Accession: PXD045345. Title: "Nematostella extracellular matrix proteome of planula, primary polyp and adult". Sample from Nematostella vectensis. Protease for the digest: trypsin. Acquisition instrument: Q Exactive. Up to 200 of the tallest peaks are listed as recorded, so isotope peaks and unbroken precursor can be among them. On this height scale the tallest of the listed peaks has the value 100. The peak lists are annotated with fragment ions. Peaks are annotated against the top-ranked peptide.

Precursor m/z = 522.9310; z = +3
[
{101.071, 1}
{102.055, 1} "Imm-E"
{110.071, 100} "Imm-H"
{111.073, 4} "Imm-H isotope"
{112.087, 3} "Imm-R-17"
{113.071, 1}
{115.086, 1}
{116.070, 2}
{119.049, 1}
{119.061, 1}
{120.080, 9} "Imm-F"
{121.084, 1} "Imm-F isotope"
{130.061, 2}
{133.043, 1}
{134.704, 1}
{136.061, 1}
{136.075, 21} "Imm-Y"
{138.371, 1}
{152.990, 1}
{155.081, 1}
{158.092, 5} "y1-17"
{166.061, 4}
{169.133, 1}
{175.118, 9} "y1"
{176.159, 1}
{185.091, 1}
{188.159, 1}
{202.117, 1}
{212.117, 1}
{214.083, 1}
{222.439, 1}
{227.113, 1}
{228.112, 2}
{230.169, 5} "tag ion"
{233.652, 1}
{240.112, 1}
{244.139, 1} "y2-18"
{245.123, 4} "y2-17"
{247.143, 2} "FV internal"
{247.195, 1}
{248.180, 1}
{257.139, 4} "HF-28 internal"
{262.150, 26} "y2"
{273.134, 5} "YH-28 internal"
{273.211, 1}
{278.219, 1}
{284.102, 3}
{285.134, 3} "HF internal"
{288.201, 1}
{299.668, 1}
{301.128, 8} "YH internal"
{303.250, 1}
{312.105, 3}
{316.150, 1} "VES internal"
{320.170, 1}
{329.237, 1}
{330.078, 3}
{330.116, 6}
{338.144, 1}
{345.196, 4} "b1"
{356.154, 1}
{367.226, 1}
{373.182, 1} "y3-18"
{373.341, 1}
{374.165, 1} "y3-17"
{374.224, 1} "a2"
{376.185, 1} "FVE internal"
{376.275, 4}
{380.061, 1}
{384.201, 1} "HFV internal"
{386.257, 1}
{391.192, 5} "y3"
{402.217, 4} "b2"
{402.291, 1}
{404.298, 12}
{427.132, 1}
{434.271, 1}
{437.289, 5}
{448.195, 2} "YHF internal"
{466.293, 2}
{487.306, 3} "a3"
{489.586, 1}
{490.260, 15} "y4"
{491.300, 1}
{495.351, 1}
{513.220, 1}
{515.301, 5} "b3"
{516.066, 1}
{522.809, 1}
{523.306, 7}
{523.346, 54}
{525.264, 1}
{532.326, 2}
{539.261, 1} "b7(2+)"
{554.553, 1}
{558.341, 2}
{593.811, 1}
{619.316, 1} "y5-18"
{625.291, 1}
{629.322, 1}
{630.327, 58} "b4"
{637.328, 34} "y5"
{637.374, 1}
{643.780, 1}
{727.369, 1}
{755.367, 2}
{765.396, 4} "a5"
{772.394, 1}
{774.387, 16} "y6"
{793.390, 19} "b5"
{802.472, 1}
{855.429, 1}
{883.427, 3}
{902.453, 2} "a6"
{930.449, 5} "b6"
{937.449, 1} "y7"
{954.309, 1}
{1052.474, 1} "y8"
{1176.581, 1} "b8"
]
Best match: [TMT6plex]-DGLDYHFVESR
Confidence in the match: 99%
Could also be: none
Molecular formula: C67[13C]4H104N17[15N]O22 | Monoisotopic mass: 1565.7677 Da | Explained intensity: 71% | Taxon: Nematostella vectensis | Order taken from the database: none